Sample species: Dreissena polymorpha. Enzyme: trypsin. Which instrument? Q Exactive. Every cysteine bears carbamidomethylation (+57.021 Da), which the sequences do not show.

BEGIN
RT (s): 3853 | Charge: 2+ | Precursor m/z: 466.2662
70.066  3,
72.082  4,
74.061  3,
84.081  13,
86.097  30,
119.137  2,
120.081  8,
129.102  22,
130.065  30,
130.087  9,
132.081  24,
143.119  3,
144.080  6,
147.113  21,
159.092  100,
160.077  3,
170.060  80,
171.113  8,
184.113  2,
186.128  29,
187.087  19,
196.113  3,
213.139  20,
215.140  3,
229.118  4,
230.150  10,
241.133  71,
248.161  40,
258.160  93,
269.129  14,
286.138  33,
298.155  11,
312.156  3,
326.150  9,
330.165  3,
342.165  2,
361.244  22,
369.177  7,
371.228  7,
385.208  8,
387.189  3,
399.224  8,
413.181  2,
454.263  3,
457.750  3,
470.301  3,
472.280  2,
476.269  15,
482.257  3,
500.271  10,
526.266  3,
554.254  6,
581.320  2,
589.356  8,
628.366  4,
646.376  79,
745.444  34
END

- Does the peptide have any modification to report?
  No, nothing to report.

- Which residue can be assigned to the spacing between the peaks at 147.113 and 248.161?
  With a residue mass of 101.048, threonine (T) matches the gap of 101.048.

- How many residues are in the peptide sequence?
  8 residues long.

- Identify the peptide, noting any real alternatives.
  {"WVGLDLTK": "very strong, 99%"}

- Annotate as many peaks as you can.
  147.113 -> y(1)+; 248.161 -> y(2)+; 361.244 -> y(3)+; 476.269 -> y(4)+; 589.356 -> y(5)+; 646.376 -> y(6)+; 745.444 -> y(7)+; 129.102 -> y(1)-H2O+; 130.087 -> y(1)-NH3+; 230.150 -> y(2)-H2O+; 628.366 -> y(6)-H2O+; 258.160 -> a(2)+; 457.750 -> precursor-NH3++; 143.119 -> int GL-CO; 171.113 -> int GL; 215.140 -> int LT; 229.118 -> int LD; 286.138 -> int GLD; 312.156 -> int DLT-H2O; 330.165 -> int DLT; 385.208 -> int VGLD; 399.224 -> int GLDL; 72.082 -> V immonium; 74.061 -> T immonium; 84.081 -> K-NH3 immonium; 86.097 -> L/I immonium; 159.092 -> W immonium

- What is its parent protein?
  T-complex protein 1 subunit alpha (DPMN_102628, A0A9D4LJC9), residues 488 to 495.

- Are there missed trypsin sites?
  Count: 0.